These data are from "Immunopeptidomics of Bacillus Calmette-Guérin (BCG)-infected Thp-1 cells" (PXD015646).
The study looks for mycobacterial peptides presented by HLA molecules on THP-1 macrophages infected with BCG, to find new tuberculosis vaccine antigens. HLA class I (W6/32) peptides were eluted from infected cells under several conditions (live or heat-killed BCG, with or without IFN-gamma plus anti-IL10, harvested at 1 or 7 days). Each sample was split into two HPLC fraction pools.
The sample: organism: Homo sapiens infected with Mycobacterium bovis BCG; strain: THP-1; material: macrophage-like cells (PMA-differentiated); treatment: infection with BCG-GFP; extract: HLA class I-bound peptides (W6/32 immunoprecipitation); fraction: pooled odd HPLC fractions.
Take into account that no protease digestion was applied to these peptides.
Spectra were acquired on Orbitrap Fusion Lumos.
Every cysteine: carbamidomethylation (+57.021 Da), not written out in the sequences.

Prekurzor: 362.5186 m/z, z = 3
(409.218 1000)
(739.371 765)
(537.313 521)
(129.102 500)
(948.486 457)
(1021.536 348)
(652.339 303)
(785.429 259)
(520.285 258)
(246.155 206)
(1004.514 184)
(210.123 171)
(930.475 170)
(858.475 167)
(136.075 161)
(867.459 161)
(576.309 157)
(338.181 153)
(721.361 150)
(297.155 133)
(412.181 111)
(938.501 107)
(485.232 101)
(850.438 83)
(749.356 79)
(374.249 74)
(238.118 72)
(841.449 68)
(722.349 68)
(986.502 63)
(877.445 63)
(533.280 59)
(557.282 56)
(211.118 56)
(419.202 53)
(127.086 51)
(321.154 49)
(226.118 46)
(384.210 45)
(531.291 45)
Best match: M[Oxidation]AKSDKARY
Reliability: confident
Modified residues: oxidation on M1
Calculated mass: 1084.5335 Da
Error: +0.4 ppm
Cleavages seen: 7 of 8
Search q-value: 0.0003
Source protein: High mobility group protein B2 (HMGB2, P26583)
Location: 63-71
Neutral mass: 1084.534 Da
Stretches of unproven order: R8-Y9
Fragment assignments:
y2 +RY	338.181
y3 +A	409.218
y4 +K	537.313
y5 +D	652.339
y6 +S	739.371
y7 +K	867.459
y8 +A	938.501
y2-NH3	321.154
y4-NH3	520.285
y6-H2O	721.361
y6-NH3	722.349
y7-NH3	850.438
b5-CH4SO	485.232
immonium Y	136.075